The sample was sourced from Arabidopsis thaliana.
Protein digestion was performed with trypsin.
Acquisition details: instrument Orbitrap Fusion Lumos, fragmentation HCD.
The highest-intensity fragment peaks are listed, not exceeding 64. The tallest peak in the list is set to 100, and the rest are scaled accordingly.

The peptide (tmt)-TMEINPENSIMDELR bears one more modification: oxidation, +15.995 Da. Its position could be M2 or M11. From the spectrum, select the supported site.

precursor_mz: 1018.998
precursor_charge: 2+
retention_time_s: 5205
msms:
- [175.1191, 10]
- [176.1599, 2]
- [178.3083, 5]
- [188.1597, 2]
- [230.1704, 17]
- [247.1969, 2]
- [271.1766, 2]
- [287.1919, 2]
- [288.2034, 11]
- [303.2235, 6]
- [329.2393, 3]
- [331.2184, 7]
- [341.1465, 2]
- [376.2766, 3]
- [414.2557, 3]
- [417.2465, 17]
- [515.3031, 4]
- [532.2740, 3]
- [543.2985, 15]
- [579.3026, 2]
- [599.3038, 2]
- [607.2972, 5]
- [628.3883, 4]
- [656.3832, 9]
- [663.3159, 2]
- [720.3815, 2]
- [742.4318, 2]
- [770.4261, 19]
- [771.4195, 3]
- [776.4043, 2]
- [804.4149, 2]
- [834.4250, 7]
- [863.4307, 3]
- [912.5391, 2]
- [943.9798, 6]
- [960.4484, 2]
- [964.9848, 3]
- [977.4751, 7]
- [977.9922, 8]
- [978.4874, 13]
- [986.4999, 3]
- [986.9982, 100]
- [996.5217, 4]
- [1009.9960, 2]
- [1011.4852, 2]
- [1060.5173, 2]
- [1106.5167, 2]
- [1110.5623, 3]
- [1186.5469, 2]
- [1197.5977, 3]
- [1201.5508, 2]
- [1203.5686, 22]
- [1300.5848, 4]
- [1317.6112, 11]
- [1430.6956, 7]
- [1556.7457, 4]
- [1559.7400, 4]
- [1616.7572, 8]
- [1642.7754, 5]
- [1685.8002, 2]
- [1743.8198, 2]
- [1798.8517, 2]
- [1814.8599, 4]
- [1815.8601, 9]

Site assignment: M2 ((tmt)-TM(ox)EINPENSIMDELR). Evidence: y8 at 977.4751, y10 at 1203.5686 and y11 at 1317.6112. Fits M2. Does not fit M11.

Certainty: firm
Marked peaks:
- 175.1191: y1
- 288.2034: y2
- 417.2465: y3
- 532.2740: y4
- 663.3159: y5
- 776.4043: y6
- 863.4307: y7
- 977.4751: y8
- 1106.5167: y9
- 1203.5686: y10
- 1317.6112: y11
- 1430.6956: y12
- 1559.7400: y13
- 331.2184: b1
- 607.2972: b3
- 720.3815: b4
- 834.4250: b5
- 1060.5173: b7
- 271.1766: y2-17
- 960.4484: y8-17
- 1186.5469: y10-17
- 1300.5848: y11-17
- 1642.7754: y14-64
- 414.2557: b2-64
- 543.2985: b3-64
- 656.3832: b4-64
- 770.4261: b5-64
- 996.5217: b7-64
- 1110.5623: b8-64
- 1197.5977: b9-64
- 1556.7457: b12-64
- 1685.8002: b13-64
- 303.2235: a1
- 579.3026: a3
- 986.9982: parent-64^2
- 1009.9960: parent-18^2
- 341.1465: internal-NPE
- 230.1704: whole tag